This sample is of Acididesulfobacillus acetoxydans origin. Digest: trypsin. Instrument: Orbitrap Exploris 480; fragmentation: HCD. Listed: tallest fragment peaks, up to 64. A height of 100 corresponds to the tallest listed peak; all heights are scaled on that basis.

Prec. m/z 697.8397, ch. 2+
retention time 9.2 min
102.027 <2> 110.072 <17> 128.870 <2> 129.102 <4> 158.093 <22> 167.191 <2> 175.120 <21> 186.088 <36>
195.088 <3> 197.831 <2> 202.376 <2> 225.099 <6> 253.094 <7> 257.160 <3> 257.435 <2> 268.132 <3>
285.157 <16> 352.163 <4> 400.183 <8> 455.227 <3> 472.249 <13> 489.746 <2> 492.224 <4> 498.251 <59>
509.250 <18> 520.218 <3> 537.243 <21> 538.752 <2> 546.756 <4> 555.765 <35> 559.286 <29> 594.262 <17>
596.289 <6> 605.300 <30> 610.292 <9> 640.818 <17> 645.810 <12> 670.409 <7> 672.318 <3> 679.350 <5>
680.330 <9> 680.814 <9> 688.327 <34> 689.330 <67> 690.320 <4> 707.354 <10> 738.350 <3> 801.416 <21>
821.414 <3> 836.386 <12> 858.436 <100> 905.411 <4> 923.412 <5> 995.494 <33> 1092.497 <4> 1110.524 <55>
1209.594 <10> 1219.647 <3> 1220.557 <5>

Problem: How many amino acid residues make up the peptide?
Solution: 13 amino acid residues.

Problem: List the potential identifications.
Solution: NAVDHGIESPAER
Assignment confidence: 0.99

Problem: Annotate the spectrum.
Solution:
  175.120 y1
  472.249 y4
  559.286 y5
  688.327 y6
  801.416 y7
  858.436 y8
  995.494 y9
  498.251 y9²⁺
  1110.524 y10
  555.765 y10²⁺
  1209.594 y11
  605.300 y11²⁺
  640.818 y12²⁺
  186.088 b2
  285.157 b3
  400.183 b4
  537.243 b5
  594.262 b6
  707.354 b7
  836.386 b8
  1220.557 b12
  455.227 y4-NH3
  546.756 y10-H2O²⁺
  596.289 y11-H2O²⁺
  268.132 b3-NH3
  520.218 b5-NH3
  690.320 b7-NH3
  905.411 b9-H2O
  158.093 a2
  257.160 a3
  509.250 a5
  679.350 a7
  689.330 prec-NH3²⁺
  195.088 int HG
  225.099 int DH-CO
  253.094 int DH
  352.163 int VDH
  110.072 imm. H